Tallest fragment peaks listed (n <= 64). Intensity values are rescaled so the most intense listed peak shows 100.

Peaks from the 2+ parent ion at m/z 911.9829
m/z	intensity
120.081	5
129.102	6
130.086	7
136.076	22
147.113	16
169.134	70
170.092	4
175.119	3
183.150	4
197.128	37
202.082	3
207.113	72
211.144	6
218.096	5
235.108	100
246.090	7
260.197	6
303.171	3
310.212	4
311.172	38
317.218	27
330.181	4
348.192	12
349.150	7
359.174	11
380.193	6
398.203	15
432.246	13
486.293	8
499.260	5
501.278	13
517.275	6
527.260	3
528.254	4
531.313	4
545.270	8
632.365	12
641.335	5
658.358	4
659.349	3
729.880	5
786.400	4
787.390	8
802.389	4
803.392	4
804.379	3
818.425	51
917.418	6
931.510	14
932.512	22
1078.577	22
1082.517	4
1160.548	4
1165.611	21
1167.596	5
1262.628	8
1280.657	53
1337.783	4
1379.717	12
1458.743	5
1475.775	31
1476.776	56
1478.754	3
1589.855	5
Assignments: 120.081 is imm F | 129.102 is y1-H2O | 130.086 is y1-NH3 | 136.076 is imm Y | 147.113 is y1 | 169.134 is int. PV-CO | 183.150 is int. LP-CO | 197.128 is int. PV | 202.082 is int. NS | 207.113 is a2 | 211.144 is int. LP | 235.108 is b2 | 260.197 is y2 | 310.212 is int. LPV | 311.172 is int. PVN | 317.218 is y3 | 330.181 is b3-H2O | 348.192 is b3 | 349.150 is int. NSF | 398.203 is int. PVNS | 432.246 is y4 | 531.313 is y5 | 545.270 is int. PVNSF | 632.365 is y6 | 641.335 is b6-NH3 | 658.358 is b6 | 729.880 is y14-NH3^2 | 818.425 is y8 | 931.510 is y9 | 1078.577 is y10 | 1165.611 is y11 | 1262.628 is y12-NH3 | 1458.743 is y14-NH3 | 1475.775 is y14
Best hit: AYLPVNSFLGETVDGIK [high]
PTMs: none
Elemental formula: C84H131N19O26
Theoretical neutral mass: 1821.9513 Da
Cleavages seen: 12 of 16
Species: Bacillus subtilis
Neutral mass: 1821.951 Da

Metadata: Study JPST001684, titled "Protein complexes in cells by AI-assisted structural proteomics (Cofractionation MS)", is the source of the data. Taxonomy: Bacillus subtilis subsp. subtilis str. 168. Experimental condition: strain: 168. For digestion, trypsin was used. Run on Q Exactive.